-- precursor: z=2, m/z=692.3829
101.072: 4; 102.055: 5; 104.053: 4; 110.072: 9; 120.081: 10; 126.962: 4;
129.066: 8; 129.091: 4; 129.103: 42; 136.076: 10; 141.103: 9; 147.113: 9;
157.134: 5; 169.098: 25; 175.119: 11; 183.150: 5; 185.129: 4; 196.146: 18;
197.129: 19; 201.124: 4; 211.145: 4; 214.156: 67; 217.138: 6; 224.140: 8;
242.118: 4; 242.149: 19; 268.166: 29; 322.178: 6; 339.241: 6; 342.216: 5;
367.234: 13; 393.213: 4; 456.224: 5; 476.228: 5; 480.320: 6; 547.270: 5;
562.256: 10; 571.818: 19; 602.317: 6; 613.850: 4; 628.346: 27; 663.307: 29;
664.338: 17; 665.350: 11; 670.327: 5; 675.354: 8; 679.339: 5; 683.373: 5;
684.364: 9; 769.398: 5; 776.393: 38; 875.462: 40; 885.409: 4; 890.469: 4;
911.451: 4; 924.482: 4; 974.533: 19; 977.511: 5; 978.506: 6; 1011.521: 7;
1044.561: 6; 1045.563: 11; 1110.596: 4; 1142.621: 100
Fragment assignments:
175.119 → y1
562.256 → y5
663.307 → y6
776.393 → y7
875.462 → y8
974.533 → y9
1045.563 → y10
1142.621 → y11
571.818 → y11^2
628.346 → y12^2
242.149 → b2
224.140 → b2-H2O
322.178 → b3-NH3
393.213 → b4-NH3
101.072 → a1
214.156 → a2
683.373 → p-H2O^2
141.103 → internal PA-CO
169.098 → internal PA
183.150 → internal IP-CO
211.145 → internal IP
268.166 → internal PAV
367.234 → internal PAVV
480.320 → internal PAVVL
102.055 → Imm-E
Candidate: QIPAVVLTSNGER, secure
Mods: none; Molecular formula: C59H102N18O20; Calculated mass: 1382.7518 Da; Precursor error: -0.4 ppm; Bond coverage: 9 of 12

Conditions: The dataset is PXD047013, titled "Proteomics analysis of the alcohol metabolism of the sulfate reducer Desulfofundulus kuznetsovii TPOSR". Species of origin: Desulfofundulus sp. TPOSR. Experimental condition: strain: TPOSR (DSM 110707); genome: GCF_011393055.1; material: cells; treatment: lactate (20 mM) as electron donor; time: mid-exponential phase. The digest was prepared with trypsin. Spectra from Orbitrap Exploris 480, fragmentation method HCD.